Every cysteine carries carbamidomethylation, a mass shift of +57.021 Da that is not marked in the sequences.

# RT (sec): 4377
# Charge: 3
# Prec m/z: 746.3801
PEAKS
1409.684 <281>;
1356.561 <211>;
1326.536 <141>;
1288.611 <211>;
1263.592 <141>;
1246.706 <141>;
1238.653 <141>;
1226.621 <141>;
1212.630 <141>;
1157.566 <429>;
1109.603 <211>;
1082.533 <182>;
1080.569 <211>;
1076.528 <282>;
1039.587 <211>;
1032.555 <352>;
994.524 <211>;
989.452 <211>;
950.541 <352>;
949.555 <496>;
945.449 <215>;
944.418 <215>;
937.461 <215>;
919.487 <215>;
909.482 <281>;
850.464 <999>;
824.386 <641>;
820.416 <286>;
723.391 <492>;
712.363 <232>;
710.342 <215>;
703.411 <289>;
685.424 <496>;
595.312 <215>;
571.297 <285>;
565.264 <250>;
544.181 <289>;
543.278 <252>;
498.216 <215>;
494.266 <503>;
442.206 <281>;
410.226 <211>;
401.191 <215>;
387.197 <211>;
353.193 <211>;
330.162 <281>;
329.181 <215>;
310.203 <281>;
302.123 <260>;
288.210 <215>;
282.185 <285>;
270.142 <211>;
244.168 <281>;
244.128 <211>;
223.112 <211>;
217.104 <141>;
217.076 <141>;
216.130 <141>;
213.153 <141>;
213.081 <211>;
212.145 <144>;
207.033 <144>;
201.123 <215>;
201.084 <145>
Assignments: 703.411 -> y6+ | 850.464 -> y7+ +F | 1080.569 -> y9+ +MV | 244.128 -> b3+ +VGS | 494.266 -> b5+ +HI | 595.312 -> b6+ +T | 824.386 -> b9+ +GGD | 937.461 -> b10+ +I | 1157.566 -> b12+ +YG | 1288.611 -> b13+ +M | 1082.533 -> b11-H2O+ | 909.482 -> a10+ | 329.181 -> int. ITGG
Candidate sequences:
* VGSHITGGDIYGMVFENSLIK (fairly confident)
Mods: none
Elemental formula: C100H157N25O31S
Precursor mass error: -0.6 ppm
Matched intensity: 28%
Bonds covered: 9 of 20
Measured neutral mass: 2236.118 Da
Order not shown by the fragments: V1-S3, H4-I5, G7-D9, Y11-G12, E16-K21

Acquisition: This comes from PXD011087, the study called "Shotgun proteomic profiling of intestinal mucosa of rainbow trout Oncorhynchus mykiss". Origin (species): Oncorhynchus mykiss. Sample conditions: material: posterior intestinal mucosa; treatment: mock exposure (sterile tryptic soya broth); time: 3 days post exposure; extract: FASP tryptic digest. The digestion used trypsin. MS/MS acquired on TripleTOF 5600.